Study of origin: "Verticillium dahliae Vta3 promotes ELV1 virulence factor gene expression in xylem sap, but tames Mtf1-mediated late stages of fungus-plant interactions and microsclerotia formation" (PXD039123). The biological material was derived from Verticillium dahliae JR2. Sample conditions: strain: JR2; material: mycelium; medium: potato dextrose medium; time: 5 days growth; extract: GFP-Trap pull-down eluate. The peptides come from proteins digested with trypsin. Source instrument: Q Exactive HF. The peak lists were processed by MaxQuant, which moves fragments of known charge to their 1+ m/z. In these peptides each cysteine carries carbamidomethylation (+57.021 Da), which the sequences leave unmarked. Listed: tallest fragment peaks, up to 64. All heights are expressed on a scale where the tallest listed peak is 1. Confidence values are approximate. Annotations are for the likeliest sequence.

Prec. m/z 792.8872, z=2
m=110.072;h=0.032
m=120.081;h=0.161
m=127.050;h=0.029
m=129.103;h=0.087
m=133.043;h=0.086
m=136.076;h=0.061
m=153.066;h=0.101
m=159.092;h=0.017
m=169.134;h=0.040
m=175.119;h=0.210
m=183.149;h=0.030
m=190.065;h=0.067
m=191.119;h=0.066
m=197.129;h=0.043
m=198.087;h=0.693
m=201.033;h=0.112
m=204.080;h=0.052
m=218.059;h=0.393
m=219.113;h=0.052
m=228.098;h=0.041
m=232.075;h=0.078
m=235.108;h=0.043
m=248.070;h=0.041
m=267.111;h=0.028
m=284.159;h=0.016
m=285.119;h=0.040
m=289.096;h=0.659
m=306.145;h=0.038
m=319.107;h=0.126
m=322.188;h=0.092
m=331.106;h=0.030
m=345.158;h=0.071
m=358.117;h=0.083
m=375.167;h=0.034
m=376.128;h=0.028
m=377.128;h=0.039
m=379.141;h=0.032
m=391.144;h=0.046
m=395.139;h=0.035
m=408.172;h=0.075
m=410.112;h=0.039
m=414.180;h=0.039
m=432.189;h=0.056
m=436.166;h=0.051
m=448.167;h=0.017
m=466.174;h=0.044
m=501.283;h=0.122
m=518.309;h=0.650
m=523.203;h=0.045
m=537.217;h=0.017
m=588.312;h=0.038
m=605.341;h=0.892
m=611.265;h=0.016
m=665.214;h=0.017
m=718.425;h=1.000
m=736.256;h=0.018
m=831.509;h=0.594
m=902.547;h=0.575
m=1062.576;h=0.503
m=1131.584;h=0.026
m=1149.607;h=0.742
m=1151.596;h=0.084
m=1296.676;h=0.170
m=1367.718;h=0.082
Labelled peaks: 175.12: y1+, 322.19: y2+, 518.31: y4+, 605.34: y5+, 718.43: y6+, 831.51: y7+, 902.55: y8+, 1062.58: y9+, 1149.61: y10+, 1296.68: y11+, 1367.72: y12+, 218.06: b2+, 289.10: b3+, 436.17: b4+, 523.20: b5+, 501.28: y4-NH3+, 588.31: y5-NH3+, 665.21: b6-H2O+, 736.26: b7-H2O+, 190.07: a2+, 408.17: a4+, 169.13: int PV-CO, 191.12: int AF-CO, 197.13: int PV, 204.08: int CA-CO, 219.11: int AF, 232.08: int CA, 235.11: int FS, 248.07: int SC, 284.16: int SPV, 306.15: int AFS, 319.11: int SCA, 345.16: int CAI, 377.13: int FSC-H2O, 379.14: int CAF, 395.14: int FSC, 432.19: int SCAI, 466.17: int CAFS, 120.08: Imm-F, 133.04: Imm-C(cam)
Rank 1: GCAFSCAILSPVFR (high)
Molecular formula: C70H109N19O19S2; Theoretical neutral mass: 1583.7589 Da; Precursor error: +0.6 ppm; Intensity explained: 82%; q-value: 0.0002; From protein: Heat shock protein Hsp88 (BJF96_g2480, A0A2J8CB36); Protein positions: 373-386; Species: Verticillium dahliae; Measured neutral mass: 1583.760 Da